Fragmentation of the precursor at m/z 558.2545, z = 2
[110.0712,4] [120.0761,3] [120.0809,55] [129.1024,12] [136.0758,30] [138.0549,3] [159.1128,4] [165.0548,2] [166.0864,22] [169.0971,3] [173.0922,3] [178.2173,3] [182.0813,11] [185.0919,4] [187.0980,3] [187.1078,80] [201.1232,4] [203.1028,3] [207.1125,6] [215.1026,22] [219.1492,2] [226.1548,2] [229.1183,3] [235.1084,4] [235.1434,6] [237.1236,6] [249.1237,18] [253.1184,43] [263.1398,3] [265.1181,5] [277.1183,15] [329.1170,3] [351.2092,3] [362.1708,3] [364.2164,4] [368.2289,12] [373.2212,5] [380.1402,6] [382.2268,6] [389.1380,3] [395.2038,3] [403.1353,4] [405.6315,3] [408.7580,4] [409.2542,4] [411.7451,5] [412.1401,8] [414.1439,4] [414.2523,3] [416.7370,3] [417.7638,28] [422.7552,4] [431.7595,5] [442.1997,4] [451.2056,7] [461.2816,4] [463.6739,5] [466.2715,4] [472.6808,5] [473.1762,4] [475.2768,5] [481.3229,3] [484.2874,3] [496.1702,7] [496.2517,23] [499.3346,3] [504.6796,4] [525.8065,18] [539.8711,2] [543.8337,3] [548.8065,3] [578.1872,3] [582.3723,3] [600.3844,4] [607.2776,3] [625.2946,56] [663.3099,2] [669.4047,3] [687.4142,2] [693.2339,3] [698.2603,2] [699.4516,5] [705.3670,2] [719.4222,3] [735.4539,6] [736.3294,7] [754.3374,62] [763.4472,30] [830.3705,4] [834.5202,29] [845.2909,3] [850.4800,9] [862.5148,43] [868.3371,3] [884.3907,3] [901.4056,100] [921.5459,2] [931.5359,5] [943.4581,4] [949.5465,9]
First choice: DVFEETRGY (high)
Modifications: none
Elemental formula: C49H70N12O18
Monoisotopic mass: 1114.4931 Da
Precursor mass error: +1.2 ppm
Bonds covered: 6 of 8
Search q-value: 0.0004
Protein: Homogentisate 1,2-dioxygenase (HGD, Q93099)
Organism: Homo sapiens
Neutral mass: 1114.494 Da
Residues whose order the peaks leave open: D1-V2, R7-G8
Annotated peaks:
901.4056: y7
187.1078: a2
754.3374: y6
625.2946: y5
120.0809: imm(F)
136.0758: imm(Y)
496.2517: y4
215.1026: b2
249.1237: internal FE-CO
277.1183: internal FE
182.0813: y1
451.2056: y7^2
736.3294: y6-H2O
442.1997: y7-H2O^2
362.1708: b3
395.2038: y3
607.2776: y5-H2O
Likely interfering peptide: RKITTYVSF, 2+, precursor 557.82. Ions: y1 166.0864, y2 253.1184, b4 499.3346, b5 600.3844, b6 763.4472, b7 862.5148, b8 949.5465

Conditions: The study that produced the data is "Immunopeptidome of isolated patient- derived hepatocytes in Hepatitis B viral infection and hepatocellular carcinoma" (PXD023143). Organism(s): Homo sapiens. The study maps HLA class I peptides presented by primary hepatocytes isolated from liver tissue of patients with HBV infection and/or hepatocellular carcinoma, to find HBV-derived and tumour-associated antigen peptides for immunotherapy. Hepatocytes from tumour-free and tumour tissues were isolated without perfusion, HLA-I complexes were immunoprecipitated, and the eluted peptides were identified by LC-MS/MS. Sample details: extract: HLA-I bound peptides (immunoprecipitation). Enzyme: none (no digestion step). Fragmentation: HCD; instrument: Orbitrap Fusion Lumos.